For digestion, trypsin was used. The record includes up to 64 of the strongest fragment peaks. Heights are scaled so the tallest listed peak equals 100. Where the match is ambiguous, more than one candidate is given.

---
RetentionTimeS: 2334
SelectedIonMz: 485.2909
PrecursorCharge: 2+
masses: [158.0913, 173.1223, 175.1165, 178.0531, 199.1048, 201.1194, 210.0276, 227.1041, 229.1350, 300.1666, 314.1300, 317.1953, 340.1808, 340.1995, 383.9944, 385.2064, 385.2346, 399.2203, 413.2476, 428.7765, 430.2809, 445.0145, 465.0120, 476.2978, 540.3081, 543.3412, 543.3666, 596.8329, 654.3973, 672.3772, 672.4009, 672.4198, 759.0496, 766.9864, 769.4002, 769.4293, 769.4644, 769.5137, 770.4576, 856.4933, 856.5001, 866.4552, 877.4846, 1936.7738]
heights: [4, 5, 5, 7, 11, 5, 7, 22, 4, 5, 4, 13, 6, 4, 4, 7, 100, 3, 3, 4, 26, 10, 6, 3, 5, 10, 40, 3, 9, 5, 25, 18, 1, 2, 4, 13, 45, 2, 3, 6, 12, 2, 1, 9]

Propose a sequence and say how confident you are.
ISPEILAAR, very strong

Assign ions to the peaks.
175.12 -> y1; 317.20 -> y3; 430.28 -> y4; 543.37 -> y5; 672.40 -> y6; 769.46 -> y7; 385.23 -> y7²⁺; 856.49 -> y8; 540.31 -> b5; 158.09 -> y1-NH3; 229.14 -> y2-NH3; 300.17 -> y3-NH3; 413.25 -> y4-NH3; 654.40 -> y6-H2O; 227.10 -> int PE

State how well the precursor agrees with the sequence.
The theoretical m/z is 485.2900, which gives an error of +1.8 ppm.

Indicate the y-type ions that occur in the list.
y1, y3, y4, y5, y6, y7 and y8.